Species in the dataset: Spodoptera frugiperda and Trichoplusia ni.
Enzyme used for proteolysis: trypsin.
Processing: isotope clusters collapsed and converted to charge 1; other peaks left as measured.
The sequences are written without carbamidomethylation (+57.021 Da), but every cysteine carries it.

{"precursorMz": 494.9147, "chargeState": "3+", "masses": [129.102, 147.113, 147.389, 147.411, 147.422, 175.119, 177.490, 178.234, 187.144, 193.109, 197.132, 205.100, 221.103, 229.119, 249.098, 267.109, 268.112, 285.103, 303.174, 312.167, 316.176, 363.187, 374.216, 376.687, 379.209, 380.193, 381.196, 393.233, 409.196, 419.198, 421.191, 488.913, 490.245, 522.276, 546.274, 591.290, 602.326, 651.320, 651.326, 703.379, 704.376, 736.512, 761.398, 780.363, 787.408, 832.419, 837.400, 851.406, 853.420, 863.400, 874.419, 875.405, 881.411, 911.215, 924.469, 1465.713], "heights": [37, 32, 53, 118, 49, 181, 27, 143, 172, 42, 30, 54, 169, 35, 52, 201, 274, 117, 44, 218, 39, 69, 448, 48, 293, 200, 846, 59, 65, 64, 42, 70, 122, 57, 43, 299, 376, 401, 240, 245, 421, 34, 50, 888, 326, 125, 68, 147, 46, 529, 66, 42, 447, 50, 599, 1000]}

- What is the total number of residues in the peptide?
  Peptide length = 12 residues.

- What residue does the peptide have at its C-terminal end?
  Arginine, written R.

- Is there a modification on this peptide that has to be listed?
  No, none.

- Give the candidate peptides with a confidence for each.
  HRDLEETIDAQR
Estimated confidence: 99%

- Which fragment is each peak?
  780.363 = b6+, 381.196 = a3+, 863.400 = b7-H2O+, 374.216 = y3+, 881.411 = b7+, 651.320 = b5+, 602.326 = y5+, 703.379 = y6+, 175.119 = y1+, 832.419 = y7+, 488.913 = parent-H2O+++, 409.196 = b3+, 522.276 = b4+, 205.100 = b3++, 853.420 = a7+, 303.174 = y2+, 229.119 = internal-DL

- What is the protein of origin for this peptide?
  Spectrin beta chain, non-erythrocytic 1 (LOC118278469, A0A9R0E5Y1, Spodoptera frugiperda), residues 3582 to 3593 (shared; other genes: 3).

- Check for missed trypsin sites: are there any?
  The enzyme failed to cut after R2, giving a count of 1.

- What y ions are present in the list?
  y1, y2, y3, y5, y6 and y7.

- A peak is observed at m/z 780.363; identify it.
  m/z 780.363: b6+, the first 6 residues (HRDLEE), charge 1+.